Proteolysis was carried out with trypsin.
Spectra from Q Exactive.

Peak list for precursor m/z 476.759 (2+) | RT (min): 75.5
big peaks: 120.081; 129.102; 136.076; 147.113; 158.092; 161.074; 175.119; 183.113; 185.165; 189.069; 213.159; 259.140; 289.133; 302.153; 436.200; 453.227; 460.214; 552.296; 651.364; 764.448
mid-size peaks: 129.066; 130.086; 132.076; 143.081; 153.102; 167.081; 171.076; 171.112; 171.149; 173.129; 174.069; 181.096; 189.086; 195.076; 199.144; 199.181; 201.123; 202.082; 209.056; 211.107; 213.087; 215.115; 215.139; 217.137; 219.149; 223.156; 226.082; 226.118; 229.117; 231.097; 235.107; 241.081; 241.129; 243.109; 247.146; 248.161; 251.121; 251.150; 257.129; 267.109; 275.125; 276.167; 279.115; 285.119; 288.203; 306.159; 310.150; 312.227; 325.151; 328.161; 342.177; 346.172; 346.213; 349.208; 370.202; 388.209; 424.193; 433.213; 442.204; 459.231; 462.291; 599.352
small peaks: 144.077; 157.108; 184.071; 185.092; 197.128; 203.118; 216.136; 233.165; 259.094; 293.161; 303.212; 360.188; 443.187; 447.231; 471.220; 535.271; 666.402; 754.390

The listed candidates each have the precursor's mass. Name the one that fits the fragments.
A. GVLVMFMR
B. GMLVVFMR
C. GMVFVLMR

Candidate B: GMLVVFMR. Tally of matched b and y ions: 4 for A, 8 for B and 4 for C.

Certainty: 99%
Fragment annotation:
120.08,immonium F
157.11,y1-18
158.09,y1-17
161.07,a2
171.15,int. VV-28
175.12,y1
185.17,int. LV-28
189.07,b2
199.14,int. VV
213.16,int. LV
219.15,int. VF-28
247.15,int. VF
251.12,int. FM-28
279.12,int. FM
289.13,y2-17
302.15,b3
306.16,y2
312.23,int. LVV
346.21,int. VVF
436.20,y3-17
453.23,y3
535.27,y4-17
552.30,y4
651.36,y5
764.45,y6